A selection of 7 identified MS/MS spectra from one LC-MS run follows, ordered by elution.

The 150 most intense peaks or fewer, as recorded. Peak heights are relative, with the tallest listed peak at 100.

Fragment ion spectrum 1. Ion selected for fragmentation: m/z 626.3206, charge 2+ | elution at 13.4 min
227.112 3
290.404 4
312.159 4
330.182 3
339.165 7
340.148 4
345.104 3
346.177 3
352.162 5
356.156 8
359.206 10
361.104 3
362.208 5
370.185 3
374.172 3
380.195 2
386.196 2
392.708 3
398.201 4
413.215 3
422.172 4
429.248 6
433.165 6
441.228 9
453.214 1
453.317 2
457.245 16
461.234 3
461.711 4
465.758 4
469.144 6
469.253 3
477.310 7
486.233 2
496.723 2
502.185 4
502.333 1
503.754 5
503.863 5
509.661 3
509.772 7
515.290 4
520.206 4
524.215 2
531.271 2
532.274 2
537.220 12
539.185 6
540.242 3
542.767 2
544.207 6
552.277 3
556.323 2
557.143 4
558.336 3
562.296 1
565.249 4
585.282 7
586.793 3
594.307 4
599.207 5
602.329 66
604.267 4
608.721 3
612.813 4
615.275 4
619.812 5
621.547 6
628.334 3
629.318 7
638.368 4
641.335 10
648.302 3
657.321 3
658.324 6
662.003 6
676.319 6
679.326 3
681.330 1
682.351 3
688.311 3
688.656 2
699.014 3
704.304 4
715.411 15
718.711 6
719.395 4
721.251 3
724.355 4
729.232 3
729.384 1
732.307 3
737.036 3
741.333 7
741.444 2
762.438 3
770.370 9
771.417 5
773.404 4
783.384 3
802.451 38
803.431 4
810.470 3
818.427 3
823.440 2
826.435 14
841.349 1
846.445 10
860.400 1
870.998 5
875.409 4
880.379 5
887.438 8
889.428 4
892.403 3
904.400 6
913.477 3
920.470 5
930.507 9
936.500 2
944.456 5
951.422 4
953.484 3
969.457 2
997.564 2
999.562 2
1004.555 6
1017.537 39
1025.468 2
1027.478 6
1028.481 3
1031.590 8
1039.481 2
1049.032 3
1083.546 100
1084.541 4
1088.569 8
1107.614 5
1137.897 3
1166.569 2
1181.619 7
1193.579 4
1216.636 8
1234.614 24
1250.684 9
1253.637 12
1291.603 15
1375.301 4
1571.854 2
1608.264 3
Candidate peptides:
- YASQSISGVPSR (0.99)
Fragment annotation: 359.206 y3+, 374.172 internal ASQS, 433.165 b4-NH3+, 457.245 y9-NH3++, 465.758 y9++, 515.290 y5+, 520.206 b5-NH3+, 537.220 b5+, 602.329 y6+, 715.411 y7+, 802.451 y8+, 913.477 y9-NH3+, 930.507 y9+, 1017.537 y10+, 1088.569 y11+

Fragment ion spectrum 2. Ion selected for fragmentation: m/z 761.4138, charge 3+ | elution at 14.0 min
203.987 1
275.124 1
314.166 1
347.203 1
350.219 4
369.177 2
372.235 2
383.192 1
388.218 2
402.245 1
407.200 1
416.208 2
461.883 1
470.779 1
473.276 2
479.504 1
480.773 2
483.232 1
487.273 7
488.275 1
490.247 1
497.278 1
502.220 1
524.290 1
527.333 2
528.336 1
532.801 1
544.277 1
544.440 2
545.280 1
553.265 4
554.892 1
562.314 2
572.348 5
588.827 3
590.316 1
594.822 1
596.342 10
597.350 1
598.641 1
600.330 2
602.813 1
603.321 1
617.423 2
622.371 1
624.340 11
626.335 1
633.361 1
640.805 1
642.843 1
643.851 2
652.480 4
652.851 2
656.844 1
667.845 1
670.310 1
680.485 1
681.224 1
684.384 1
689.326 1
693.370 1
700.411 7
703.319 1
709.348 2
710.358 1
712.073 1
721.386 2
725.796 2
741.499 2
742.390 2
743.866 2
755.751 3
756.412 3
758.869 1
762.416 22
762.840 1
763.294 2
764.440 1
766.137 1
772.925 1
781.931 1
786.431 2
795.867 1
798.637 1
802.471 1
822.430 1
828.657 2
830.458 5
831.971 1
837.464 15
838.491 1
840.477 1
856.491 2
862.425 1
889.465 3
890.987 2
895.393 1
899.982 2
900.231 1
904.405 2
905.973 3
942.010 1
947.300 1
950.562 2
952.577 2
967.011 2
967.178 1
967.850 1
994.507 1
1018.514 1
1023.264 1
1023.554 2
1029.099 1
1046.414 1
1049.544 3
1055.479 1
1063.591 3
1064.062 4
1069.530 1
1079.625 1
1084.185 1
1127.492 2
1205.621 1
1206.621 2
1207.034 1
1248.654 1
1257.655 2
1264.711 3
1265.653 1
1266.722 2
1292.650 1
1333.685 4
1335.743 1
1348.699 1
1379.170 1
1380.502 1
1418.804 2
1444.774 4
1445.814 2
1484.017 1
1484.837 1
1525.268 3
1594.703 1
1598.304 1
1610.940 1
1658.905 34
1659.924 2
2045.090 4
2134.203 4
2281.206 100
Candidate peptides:
- VHIHHPPEASVQIHQVAQVR (0.99)
Fragment annotation: 350.219 b3+, 402.245 y3+, 473.276 y4+, 487.273 b4+, 488.275 b4+ M+1, 544.277 b10-H2O++, 572.348 y5+, 596.342 a5+, 597.350 a5+ M+1, 602.813 b11++, 624.340 b5+, 700.411 y6+, 721.386 b6+, 755.751 prec-NH3+++, 772.925 y14-NH3++, 837.464 y7+, 889.465 y16-H2O++, 950.562 y8+, 967.011 y17++, 1018.514 b9+, 1023.554 y18++, 1264.711 y11+, 1335.743 y12+, 1658.905 y15+

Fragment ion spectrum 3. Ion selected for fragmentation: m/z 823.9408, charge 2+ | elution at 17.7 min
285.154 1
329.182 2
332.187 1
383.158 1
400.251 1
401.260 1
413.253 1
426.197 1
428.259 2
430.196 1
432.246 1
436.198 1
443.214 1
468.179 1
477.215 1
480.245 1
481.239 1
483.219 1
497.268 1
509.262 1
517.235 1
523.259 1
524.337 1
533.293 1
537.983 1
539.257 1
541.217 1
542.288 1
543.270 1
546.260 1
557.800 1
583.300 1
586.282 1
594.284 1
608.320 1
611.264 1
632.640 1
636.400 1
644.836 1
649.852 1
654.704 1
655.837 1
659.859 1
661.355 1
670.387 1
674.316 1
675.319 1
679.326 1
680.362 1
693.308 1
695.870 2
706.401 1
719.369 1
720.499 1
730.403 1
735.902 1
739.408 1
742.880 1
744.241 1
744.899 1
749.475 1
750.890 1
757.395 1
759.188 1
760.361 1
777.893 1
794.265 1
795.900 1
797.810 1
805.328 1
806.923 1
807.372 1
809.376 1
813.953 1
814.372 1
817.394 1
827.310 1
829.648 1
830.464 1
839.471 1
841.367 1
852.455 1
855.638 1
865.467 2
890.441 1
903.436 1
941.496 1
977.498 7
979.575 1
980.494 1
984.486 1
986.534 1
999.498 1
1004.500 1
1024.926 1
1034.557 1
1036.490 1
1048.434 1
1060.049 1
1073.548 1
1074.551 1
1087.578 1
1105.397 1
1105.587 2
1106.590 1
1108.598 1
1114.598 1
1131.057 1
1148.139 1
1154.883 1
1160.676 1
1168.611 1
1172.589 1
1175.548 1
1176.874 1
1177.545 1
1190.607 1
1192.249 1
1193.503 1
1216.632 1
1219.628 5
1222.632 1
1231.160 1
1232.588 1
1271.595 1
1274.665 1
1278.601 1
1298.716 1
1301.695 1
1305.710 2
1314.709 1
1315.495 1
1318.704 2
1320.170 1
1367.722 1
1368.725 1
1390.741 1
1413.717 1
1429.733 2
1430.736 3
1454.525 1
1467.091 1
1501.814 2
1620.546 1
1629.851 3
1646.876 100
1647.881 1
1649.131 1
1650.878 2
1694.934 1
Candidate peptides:
- TGVAVNKPAEFTVDAK (0.90)
Fragment annotation: 329.182 b4+, 432.246 y4+, 480.245 y9-H2O++, 533.293 y5+, 542.288 b6+, 557.800 b11++, 608.320 b12++, 659.859 y12++, 670.387 b7+, 680.362 y6+, 735.902 y14-H2O++, 744.899 y14++, 750.890 b15++, 977.498 y9+, 1087.578 y10-H2O+, 1105.587 y10+, 1106.590 y10+ M+1, 1114.598 b11+, 1219.628 y11+, 1314.709 b13+, 1318.704 y12+, 1429.733 b14+, 1646.876 prec+, 1647.881 prec+ M+1

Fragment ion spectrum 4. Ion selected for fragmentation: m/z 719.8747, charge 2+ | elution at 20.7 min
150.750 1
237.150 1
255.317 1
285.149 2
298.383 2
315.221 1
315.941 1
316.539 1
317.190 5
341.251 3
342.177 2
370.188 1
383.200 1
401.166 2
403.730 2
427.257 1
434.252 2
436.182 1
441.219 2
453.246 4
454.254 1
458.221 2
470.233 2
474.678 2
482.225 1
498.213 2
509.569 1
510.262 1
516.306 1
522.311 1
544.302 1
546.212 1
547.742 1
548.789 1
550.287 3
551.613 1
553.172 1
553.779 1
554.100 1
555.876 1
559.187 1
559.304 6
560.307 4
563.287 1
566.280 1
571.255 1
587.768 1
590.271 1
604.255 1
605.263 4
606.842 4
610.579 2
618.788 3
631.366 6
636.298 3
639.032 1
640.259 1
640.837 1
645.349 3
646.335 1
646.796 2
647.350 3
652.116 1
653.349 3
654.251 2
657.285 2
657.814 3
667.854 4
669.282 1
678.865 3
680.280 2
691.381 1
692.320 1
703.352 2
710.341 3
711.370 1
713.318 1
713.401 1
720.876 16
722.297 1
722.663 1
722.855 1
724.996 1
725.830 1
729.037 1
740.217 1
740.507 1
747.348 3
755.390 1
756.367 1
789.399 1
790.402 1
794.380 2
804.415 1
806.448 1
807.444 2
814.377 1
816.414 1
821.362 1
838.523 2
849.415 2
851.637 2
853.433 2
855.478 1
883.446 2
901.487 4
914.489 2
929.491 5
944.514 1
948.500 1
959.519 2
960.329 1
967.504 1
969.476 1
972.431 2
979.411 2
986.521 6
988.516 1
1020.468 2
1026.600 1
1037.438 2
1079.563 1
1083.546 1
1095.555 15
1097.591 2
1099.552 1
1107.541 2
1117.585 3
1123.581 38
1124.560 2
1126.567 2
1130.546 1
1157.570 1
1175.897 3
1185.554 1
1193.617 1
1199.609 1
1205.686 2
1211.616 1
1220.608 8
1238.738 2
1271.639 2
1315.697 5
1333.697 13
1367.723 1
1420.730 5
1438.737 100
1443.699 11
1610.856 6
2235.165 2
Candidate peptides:
- RPDLYGNLGHPLS (0.90)
Fragment annotation: 342.177 internal GNLG, 453.246 y4+, 470.233 y9-H2O++, 510.262 y5+, 553.779 b10-NH3++, 645.349 b5+, 711.370 prec-NH3++, 816.414 b7+, 901.487 a8+, 929.491 b8+, 969.476 b9-NH3+, 986.521 b9+, 1123.581 b10+, 1220.608 b11+, 1315.697 b12-H2O+, 1333.697 b12+

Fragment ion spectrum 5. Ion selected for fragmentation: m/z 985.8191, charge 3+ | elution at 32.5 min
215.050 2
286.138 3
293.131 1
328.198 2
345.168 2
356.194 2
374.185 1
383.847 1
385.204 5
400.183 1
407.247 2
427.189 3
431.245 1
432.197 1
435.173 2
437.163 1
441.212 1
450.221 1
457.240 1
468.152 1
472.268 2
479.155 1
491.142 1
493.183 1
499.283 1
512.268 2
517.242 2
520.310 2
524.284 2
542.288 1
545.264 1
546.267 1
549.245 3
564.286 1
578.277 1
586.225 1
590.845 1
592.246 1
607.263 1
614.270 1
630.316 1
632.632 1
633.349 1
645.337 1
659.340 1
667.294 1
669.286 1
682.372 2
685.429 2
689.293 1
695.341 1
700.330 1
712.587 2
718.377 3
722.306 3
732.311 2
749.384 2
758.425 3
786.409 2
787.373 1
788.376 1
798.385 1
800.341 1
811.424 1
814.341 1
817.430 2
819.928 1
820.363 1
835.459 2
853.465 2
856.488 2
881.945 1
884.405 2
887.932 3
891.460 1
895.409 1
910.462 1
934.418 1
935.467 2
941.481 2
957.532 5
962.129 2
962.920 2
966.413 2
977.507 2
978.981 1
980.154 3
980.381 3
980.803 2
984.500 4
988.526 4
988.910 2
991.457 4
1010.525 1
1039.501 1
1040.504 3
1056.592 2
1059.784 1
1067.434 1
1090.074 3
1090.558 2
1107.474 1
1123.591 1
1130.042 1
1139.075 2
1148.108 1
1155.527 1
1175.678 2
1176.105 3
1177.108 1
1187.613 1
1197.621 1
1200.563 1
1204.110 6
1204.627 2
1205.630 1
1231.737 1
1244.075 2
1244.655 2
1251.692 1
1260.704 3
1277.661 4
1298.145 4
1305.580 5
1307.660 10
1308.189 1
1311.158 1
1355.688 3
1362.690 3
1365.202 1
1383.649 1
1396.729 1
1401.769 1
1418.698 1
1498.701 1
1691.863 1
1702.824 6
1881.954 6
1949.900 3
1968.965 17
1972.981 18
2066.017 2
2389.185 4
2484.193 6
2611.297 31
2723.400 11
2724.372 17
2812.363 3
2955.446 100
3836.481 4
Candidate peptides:
- AC[+57.0215]IGFGGNLVSIQNEKEQAFLTYHMK (0.90)
Fragment annotation: 549.245 b5+, 578.277 y4+, 980.154 prec-NH3+++, 1010.525 y8+, 1090.074 y18++, 1139.075 b21++, 1204.110 y21++, 1277.661 y22++, 1362.690 y24++, 2066.017 y17+, 2389.185 y21-H2O+, 2611.297 y23+, 2955.446 prec+

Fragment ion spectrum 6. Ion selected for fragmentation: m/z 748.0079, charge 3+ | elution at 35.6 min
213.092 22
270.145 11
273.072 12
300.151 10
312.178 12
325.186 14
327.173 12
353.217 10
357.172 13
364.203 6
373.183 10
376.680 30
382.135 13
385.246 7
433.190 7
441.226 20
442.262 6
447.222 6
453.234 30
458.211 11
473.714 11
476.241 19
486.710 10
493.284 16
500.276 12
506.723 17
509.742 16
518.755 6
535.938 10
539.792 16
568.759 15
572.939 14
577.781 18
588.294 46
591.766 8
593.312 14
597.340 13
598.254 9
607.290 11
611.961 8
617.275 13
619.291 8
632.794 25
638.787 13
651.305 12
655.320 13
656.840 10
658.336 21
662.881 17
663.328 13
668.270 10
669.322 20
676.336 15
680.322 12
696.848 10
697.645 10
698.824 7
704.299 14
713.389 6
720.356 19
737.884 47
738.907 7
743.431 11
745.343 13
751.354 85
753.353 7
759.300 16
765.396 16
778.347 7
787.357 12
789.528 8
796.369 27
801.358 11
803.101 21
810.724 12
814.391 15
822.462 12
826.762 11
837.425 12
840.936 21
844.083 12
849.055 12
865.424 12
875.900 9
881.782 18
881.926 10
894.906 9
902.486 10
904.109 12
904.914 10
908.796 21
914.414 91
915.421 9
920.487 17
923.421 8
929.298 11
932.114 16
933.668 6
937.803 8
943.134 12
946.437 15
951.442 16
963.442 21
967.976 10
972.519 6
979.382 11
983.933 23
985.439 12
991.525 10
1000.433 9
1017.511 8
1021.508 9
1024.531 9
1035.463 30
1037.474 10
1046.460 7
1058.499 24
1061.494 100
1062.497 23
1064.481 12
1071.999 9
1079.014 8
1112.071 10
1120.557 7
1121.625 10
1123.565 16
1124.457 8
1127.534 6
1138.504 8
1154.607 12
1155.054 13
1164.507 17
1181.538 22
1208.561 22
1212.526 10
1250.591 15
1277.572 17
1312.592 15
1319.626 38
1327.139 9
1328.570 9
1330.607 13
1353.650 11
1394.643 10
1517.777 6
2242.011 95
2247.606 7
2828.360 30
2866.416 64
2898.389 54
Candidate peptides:
- KFSEWGNNAFFYYFEHR (0.99)
Fragment annotation: 312.178 y2+, 441.226 y3+, 458.211 internal FFY, 473.714 b8-NH3++, 588.294 y4+, 745.343 y11-H2O++, 751.354 y5+, 875.900 y13++, 914.414 y6+, 915.421 y6+ M+1, 963.442 b8+, 983.933 y15++, 1061.494 y7+, 1062.497 y7+ M+1, 1164.507 b10-NH3+, 1181.538 b10+, 1208.561 y8+

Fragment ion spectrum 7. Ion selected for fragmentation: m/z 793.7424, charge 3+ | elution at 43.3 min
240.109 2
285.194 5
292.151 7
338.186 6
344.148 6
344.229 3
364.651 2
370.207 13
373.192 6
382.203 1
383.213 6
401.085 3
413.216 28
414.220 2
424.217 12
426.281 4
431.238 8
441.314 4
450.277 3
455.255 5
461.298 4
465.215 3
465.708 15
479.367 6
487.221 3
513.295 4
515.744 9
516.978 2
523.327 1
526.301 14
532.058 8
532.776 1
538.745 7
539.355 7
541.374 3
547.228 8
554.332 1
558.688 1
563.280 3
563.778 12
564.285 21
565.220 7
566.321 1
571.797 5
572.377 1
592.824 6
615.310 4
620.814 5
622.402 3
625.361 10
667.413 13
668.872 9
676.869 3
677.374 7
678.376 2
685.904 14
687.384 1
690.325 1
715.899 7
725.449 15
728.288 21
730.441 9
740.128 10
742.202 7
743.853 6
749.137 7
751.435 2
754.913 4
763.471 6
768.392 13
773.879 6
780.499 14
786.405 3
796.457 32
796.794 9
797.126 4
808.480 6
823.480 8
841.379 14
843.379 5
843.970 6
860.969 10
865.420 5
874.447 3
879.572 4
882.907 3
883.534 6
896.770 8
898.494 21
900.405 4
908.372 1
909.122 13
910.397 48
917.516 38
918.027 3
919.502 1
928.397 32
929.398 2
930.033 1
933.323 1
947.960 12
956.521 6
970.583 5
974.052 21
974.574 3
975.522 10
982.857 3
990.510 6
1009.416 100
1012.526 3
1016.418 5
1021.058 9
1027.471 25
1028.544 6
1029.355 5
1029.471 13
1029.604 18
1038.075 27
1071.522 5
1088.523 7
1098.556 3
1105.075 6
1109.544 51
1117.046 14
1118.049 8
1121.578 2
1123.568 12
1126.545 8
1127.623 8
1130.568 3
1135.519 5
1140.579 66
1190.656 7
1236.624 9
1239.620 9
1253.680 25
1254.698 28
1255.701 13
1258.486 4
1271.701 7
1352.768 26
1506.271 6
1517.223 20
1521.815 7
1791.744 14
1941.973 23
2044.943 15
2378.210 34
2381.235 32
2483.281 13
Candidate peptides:
- LYFC[+57.0215]GLSDAVLKDGYFRNLK (0.90)
Fragment annotation: 424.217 b3+, 841.379 b7+, 860.969 y15-H2O++, 898.494 y16++, 1012.526 y8+, 1027.471 b9+, 1117.046 b19++, 1123.568 y9-NH3+, 1126.545 b10+, 1239.620 b11+, 1253.680 y10+, 1352.768 y11+, 1521.815 y13-NH3+

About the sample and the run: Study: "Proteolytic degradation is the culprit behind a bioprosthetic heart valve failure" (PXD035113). This one is from Homo sapiens. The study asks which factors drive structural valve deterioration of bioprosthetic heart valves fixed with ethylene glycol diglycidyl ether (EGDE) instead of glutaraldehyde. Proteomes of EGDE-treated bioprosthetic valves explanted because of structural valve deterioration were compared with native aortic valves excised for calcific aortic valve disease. The sample was digested using trypsin. The mass spectrometer was maXis.